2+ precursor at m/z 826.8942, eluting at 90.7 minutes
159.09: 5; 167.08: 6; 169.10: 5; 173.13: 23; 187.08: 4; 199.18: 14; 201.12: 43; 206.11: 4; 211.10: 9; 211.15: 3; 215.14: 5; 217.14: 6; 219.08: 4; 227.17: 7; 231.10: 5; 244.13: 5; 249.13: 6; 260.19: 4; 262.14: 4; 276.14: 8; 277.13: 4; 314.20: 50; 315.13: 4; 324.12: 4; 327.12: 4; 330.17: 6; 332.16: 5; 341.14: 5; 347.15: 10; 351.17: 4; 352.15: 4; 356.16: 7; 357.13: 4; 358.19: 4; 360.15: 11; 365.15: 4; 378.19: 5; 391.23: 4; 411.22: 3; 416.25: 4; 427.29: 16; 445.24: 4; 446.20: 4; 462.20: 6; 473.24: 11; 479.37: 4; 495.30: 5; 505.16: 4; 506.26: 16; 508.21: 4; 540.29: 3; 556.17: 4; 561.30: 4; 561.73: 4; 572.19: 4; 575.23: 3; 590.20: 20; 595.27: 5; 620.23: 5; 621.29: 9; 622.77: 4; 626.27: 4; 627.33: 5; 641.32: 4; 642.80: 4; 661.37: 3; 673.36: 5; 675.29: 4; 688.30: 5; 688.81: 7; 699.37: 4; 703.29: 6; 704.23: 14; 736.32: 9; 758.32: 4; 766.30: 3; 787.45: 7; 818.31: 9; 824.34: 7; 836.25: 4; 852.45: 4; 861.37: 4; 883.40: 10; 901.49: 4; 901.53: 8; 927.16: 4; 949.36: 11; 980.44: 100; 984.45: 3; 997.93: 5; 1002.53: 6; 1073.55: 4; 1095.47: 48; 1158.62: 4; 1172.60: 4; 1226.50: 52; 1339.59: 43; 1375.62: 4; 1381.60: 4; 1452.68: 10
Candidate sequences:
1) TVILMDPFDDDLMK | 99%
PTMs: none | Elemental formula: C73H117N15O24S2 | Calculated monoisotopic mass: 1651.7837 Da | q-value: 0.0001 | From protein: Long-chain-fatty-acid--CoA ligase 5 (Acsl5, O88813) | Location: 208-221 | Species: Rattus norvegicus
Peak identities: 980.44 = y8+, 1226.50 = y10+, 314.20 = b3+, 1095.47 = y9+, 201.12 = b2+, 1339.59 = y11+, 173.13 = a2+, 590.20 = int. PFDDD, 427.29 = b4+, 506.26 = y4+, 199.18 = int. IL-CO, 473.24 = int. ILMD, 1452.68 = y12+, 883.40 = y7+, 736.32 = y6+, 621.29 = y5+, 227.17 = int. IL, 703.29 = int. PFDDDL, 673.36 = b6+, 391.23 = y3+

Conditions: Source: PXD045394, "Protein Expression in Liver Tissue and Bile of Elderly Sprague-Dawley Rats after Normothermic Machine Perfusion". Sample origin: Rattus norvegicus. Sample details: strain: Sprague-Dawley; material: liver tissue. The protease used was trypsin. Mass spectrometer used: impact II.